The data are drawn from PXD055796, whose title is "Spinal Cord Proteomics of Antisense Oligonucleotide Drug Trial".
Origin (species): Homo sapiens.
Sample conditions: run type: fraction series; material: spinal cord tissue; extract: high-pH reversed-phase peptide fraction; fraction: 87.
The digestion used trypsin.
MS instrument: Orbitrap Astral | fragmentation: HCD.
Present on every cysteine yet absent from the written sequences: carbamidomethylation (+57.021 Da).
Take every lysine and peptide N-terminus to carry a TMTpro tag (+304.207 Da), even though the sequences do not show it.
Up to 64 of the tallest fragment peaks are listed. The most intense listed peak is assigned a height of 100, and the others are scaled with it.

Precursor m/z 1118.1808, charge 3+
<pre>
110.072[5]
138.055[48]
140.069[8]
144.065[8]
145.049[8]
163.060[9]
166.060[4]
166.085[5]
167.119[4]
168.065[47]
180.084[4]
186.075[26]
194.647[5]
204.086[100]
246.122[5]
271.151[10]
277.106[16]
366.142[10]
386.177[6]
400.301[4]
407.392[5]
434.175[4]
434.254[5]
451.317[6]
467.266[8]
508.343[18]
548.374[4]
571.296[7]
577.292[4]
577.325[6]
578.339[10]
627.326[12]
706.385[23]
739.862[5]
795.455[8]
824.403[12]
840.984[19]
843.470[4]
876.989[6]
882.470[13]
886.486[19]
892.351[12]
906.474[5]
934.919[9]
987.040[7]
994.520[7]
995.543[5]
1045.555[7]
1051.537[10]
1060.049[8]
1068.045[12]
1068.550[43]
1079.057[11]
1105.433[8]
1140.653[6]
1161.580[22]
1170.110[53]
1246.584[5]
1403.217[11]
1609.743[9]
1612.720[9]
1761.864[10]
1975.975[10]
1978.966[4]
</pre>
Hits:
1) CIQAN(HexNAc2Hex5)YSLMENGK | strong
Error: -0.7 ppm
Explained intensity: 50%
Bonds covered: 6 of 12
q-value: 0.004
Organism: Homo sapiens
Measured neutral mass: 3351.521 Da
Peak identities: 451.317: y1 | 508.343: y2 | 882.470: y5 | 995.543: y6 | 578.339: b2 | 706.385: b3 | 138.055: HexNAc fragment oxonium | 144.065: HexNAc fragment oxonium | 168.065: HexNAc-2H2O oxonium | 186.075: HexNAc-H2O oxonium | 204.086: HexNAc oxonium | 366.142: HexHexNAc oxonium | 1068.550: Y0 2+ | 1170.110: Y1 2+